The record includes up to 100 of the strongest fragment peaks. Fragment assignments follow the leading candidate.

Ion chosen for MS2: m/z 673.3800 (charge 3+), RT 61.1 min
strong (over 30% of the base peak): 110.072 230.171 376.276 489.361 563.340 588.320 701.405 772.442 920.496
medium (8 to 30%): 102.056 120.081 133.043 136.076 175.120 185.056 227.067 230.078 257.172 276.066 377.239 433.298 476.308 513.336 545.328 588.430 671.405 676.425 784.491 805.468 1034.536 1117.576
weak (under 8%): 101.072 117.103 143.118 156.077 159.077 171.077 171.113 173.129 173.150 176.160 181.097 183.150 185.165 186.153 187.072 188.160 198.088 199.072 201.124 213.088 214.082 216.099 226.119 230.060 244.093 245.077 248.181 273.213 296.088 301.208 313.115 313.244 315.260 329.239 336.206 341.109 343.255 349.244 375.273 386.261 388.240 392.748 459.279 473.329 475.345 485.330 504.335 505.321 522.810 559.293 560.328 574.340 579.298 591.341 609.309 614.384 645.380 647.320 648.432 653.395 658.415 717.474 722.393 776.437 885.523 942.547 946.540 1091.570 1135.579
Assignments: y1 +K(tmt) (376.276) | y2 +H (513.336) | y2++ (257.172) | y3 +T (614.384) | y4 +G (671.405) | y4++ (336.206) | y5 +L (784.491) | y5++ (392.748) | b1 +(tmt)-F (377.239) | b2 +V (476.308) | b3 +S (563.340) | b4 +I (676.425) | b5 +E (805.468) | b6 +D (920.496) | b7 +N (1034.536) | b8 +T (1135.579) | y4-H2O (653.395) | b3-H2O (545.328) | b4-H2O (658.415) | b8-H2O (1117.576) | a1 (349.244) | a4 (648.432) | E immonium (102.056) | H immonium (110.072) | F immonium (120.081) | intact tag (230.171)
Best candidate: (tmt)-FVSIEDNTVLGTHK(tmt)
Confidence: probable, 90%
Calculated monoisotopic mass: 2017.1250 Da | Precursor mass error: -3.4 ppm | Intensity explained: 50% | Backbone bonds with an ion: 13 of 13 | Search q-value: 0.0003
Further peaks fit a co-eluting peptide: (tmt)-ASAELALGENNEVLK(tmt)/3 at m/z 672.72, with b2 (388.240) | b3 (459.279) | y2 (489.361) | b4 (588.320) | y3 (588.430) | b5 (701.405) | y4 (717.474) | b6 (772.442) | b7 (885.523) | b8 (942.547)

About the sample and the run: The sample analysed here came from Mus musculus. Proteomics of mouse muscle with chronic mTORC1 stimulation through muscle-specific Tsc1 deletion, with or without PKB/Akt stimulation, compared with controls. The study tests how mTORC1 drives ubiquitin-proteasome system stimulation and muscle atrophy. Conditions of this sample: material: skeletal muscle. Protease used: trypsin. Analysis was carried out on Q Exactive HF.